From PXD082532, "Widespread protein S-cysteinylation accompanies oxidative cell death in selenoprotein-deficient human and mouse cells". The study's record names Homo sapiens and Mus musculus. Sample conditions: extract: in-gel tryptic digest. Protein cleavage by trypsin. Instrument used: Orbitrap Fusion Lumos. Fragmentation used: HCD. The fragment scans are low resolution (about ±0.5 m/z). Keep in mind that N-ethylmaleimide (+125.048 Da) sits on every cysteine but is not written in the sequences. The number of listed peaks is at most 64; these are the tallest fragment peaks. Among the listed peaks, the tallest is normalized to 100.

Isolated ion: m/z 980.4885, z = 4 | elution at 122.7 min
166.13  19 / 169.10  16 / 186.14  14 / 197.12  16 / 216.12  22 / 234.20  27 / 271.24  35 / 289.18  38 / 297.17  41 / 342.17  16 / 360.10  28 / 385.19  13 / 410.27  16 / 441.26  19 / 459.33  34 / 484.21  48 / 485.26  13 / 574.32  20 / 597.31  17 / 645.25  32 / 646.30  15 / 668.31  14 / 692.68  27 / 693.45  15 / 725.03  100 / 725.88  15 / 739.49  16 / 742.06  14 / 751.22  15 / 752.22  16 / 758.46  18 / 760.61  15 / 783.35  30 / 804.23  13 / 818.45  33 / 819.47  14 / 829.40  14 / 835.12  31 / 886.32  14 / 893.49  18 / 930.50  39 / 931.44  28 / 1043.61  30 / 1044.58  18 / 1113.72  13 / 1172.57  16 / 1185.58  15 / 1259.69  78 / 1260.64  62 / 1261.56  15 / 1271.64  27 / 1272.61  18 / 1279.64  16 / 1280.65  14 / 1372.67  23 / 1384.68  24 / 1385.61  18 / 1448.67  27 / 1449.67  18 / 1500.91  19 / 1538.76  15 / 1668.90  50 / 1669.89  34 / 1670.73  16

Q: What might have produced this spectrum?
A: [+42.0106]-VM[+15.9949]AVDALASSHPLSTPASEINTPAQISELFDAISYSK
ID confidence: 85%
Other candidates: other, probability 15%

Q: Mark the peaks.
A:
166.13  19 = ? / 169.10  16 = ? / 186.14  14 = ? / 197.12  16 = ? / 216.12  22 = y2-H2O / 234.20  27 = y2 / 271.24  35 = b2-H2O / 289.18  38 = b2 / 297.17  41 = ? / 342.17  16 = b3-H2O / 360.10  28 = b3 / 385.19  13 = ? / 410.27  16 = ? / 441.26  19 = b4-H2O / 459.33  34 = b4 / 484.21  48 = y4 / 485.26  13 = y4 M+1 / 574.32  20 = b5 / 597.31  17 = y5 / 645.25  32 = b6 / 646.30  15 = b6 M+1 / 668.31  14 = y6 / 692.68  27 = ? / 693.45  15 = ? / 725.03  100 = ? / 725.88  15 = ? / 739.49  16 = ? / 742.06  14 = ? / 751.22  15 = y13++ / 752.22  16 = ? / 758.46  18 = b7 / 760.61  15 = ? / 783.35  30 = y7 / 804.23  13 = ? / 818.45  33 = b16++ / 819.47  14 = ? / 829.40  14 = b8 / 835.12  31 = y15++ / 886.32  14 = ? / 893.49  18 = ? / 930.50  39 = y8 / 931.44  28 = y8 M+1 / 1043.61  30 = y9 / 1044.58  18 = y9 M+1 / 1113.72  13 = ? / 1172.57  16 = y10 / 1185.58  15 = ? / 1259.69  78 = y11 / 1260.64  62 = y11 M+1 / 1261.56  15 = ? / 1271.64  27 = ? / 1272.61  18 = ? / 1279.64  16 = ? / 1280.65  14 = ? / 1372.67  23 = y12 / 1384.68  24 = ? / 1385.61  18 = ? / 1448.67  27 = ? / 1449.67  18 = ? / 1500.91  19 = y13 / 1538.76  15 = b15 / 1668.90  50 = y15 / 1669.89  34 = y15 M+1 / 1670.73  16 = ?

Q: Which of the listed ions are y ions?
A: y2, y4, y5, y6, y7, y8, y9, y10, y11, y12, y13 and y15.

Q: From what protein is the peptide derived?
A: Aminopeptidase N (ANPEP, P15144, Homo sapiens), residues 443 to 479.

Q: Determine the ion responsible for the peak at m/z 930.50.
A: Identity of m/z 930.50: y8 - the last 8 residues (FDAISYSK), charge 1+.